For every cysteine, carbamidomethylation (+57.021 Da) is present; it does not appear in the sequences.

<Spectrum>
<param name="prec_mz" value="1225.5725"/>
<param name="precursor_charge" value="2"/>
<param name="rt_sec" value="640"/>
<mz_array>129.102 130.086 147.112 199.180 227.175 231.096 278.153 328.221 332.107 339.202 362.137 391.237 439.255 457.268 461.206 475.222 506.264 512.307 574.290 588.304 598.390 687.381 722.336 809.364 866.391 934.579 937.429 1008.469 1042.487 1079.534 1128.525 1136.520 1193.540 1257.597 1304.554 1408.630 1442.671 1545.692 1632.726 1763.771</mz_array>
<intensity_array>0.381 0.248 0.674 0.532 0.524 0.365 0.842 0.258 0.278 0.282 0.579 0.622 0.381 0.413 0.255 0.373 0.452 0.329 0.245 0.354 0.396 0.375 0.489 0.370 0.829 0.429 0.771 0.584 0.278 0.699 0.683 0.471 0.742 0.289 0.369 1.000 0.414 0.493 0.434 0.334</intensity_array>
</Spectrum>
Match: LLTEMVMSHSQGGAAAGSSEDLMK
How sure: almost certain, 99%
Also possible: none
PTMs: none; Mass error: +0.7 ppm; Bond coverage: 19 of 23; Observed mass: 2449.130 Da
Ions assigned: 147.112 y1, 278.153 y2, 391.237 y3, 506.264 y4, 722.336 y6, 809.364 y7, 866.391 y8, 937.429 y9, 1008.469 y10, 1136.520 y12, 1193.540 y13, 1408.630 y15, 1545.692 y16, 1632.726 y17, 1763.771 y18, 227.175 b2, 328.221 b3, 457.268 b4, 588.304 b5, 687.381 b6, 1257.597 b11, 1442.671 b14, 129.102 y1-H2O, 130.086 y1-NH3, 439.255 b4-H2O, 199.180 a2, 231.096 int(TE), 332.107 int(SED), 362.137 int(TEM), 461.206 int(TEMV), 475.222 int(LTEM)

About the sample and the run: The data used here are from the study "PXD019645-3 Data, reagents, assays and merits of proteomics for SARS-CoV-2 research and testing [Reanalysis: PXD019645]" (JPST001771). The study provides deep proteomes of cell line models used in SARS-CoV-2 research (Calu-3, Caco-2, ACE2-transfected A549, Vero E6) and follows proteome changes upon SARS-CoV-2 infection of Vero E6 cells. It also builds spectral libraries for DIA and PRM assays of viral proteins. Experimental condition: material: cells. The protein sample was treated with trypsin for digestion. Mass spectrometer: Orbitrap Fusion Lumos.